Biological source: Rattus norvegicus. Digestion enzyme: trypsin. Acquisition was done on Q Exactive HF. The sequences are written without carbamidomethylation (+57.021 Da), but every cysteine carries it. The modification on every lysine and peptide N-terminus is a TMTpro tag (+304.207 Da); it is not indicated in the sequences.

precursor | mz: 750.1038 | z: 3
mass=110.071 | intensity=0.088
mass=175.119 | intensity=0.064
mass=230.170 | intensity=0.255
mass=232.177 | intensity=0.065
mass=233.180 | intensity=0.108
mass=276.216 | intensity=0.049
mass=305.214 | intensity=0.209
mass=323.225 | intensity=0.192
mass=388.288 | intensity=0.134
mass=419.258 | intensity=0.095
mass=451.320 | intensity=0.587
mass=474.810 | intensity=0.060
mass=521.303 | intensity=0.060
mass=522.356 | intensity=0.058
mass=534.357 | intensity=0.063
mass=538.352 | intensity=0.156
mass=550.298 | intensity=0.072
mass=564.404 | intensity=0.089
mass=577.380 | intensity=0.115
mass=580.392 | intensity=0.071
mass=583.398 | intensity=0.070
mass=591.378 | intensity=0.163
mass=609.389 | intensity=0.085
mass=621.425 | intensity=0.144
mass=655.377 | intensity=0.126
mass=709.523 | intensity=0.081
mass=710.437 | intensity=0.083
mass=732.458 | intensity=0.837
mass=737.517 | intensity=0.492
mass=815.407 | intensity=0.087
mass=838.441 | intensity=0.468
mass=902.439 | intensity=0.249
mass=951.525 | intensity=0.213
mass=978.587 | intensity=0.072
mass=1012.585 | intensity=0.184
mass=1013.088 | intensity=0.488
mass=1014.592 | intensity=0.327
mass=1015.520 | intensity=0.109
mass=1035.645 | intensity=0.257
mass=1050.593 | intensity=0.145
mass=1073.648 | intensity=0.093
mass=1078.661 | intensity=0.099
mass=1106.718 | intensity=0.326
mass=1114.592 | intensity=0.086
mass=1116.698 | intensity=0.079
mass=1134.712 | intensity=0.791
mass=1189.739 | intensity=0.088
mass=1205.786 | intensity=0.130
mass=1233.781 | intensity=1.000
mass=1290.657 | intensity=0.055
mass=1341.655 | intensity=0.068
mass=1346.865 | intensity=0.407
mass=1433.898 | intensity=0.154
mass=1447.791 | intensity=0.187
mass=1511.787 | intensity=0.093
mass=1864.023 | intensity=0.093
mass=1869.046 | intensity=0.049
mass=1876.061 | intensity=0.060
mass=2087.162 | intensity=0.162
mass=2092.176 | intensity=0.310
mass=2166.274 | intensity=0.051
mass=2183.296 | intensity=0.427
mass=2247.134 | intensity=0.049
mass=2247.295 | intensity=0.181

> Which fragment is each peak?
[(305.21, "whole tag"), (451.32, "y(1)"), (474.81, "b(3)(2+)"), (534.36, "y(2)-64"), (591.38, "y(3)-64"), (655.38, "y(3)"), (709.52, "a(1)"), (737.52, "b(1)"), (815.41, "y(4)"), (838.44, "y(5)-64"), (902.44, "y(5)"), (951.53, "y(6)-64"), (1015.52, "y(6)"), (1035.65, "b(4)"), (1050.59, "y(7)-64"), (1106.72, "a(5)"), (1114.59, "y(7)"), (1116.70, "b(5)-18"), (1134.71, "b(5)"), (1205.79, "a(6)"), (1233.78, "b(6)"), (1346.87, "b(7)"), (1433.90, "b(8)"), (1447.79, "y(11)-64"), (1511.79, "y(11)")]

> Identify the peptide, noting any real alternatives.
KPNSVVISCGM[+15.9949]K (99%)

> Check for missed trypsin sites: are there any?
None.

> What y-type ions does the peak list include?
y1, y3, y4, y5, y6, y7 and y11.

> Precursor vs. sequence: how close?
The computed m/z is 750.1040; the error is therefore -0.2 ppm.